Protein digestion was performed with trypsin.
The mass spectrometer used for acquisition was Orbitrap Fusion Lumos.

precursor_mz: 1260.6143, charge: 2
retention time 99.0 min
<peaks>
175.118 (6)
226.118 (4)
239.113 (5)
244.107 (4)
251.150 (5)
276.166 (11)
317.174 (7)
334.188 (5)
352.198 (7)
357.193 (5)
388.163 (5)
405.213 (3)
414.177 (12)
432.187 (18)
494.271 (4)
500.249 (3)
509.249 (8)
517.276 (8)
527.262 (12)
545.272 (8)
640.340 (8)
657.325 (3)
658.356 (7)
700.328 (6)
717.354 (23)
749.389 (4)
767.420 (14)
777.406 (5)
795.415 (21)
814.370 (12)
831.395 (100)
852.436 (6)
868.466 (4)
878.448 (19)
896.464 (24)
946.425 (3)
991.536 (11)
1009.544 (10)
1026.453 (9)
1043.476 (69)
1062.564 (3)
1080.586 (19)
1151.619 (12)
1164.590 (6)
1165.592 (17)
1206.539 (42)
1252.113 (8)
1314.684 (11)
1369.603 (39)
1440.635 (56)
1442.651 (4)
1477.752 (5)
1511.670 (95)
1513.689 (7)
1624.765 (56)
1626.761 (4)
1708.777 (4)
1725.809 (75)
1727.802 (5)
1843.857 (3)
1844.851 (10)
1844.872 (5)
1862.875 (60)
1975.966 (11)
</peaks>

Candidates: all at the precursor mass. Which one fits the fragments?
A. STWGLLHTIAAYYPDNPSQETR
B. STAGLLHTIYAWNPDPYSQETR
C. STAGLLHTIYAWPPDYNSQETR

Option A.

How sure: 0.99
What each peak is: y1 +R at 175.12, y2 +T at 276.17, y3 +E at 405.21, y6 +PSQ at 717.35, y7 +N at 831.40, y8 +D at 946.43, y9 +P at 1043.48, y10 +Y at 1206.54, y11 +Y at 1369.60, y12 +A at 1440.64, y13 +A at 1511.67, y14 +I at 1624.77, y15 +T at 1725.81, y16 +H at 1862.88, y17 +L at 1975.97, b4 at 432.19, b5 +L at 545.27, b6 +L at 658.36, b7 +H at 795.42, b8 +T at 896.46, b9 +I at 1009.54, b10 +A at 1080.59, b11 +A at 1151.62, b12 +Y at 1314.68, b13 +Y at 1477.75, y6-NH3 at 700.33, y7-NH3 at 814.37, y9-NH3 at 1026.45, y15-NH3 at 1708.78, y16-H2O at 1844.85, b4-H2O at 414.18, b5-H2O at 527.26, b6-H2O at 640.34, b7-H2O at 777.41, b8-H2O at 878.45, b9-H2O at 991.54, b10-H2O at 1062.56, a5 at 517.28, a7 at 767.42, a8 at 868.47, HT internal at 239.11, WG internal at 244.11, LH internal at 251.15, LHT-H2O internal at 334.19, LHT internal at 352.20, WGL internal at 357.19